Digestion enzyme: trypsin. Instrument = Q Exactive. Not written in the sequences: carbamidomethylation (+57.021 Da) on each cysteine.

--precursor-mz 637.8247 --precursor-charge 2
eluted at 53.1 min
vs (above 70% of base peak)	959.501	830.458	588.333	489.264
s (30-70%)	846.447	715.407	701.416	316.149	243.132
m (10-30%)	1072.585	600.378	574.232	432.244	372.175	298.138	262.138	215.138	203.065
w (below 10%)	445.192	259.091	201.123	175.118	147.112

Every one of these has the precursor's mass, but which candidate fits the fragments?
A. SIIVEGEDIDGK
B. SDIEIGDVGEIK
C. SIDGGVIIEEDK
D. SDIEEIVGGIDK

Answer: D, SDIEEIVGGIDK. Matches (b and y ions) = 3 for A, 7 for B, 5 for C and 13 for D.

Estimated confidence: 99%
Fragment assignments:
y1: 147.112
b2: 203.065
int IE-CO: 215.138
int IE: 243.132
int EE: 259.091
y2: 262.138
b3-H2O: 298.138
b3: 316.149
int IEE: 372.175
y4: 432.244
b4: 445.192
y5: 489.264
b5: 574.232
y6: 588.333
y7: 701.416
y8: 830.458
y9: 959.501
y10: 1072.585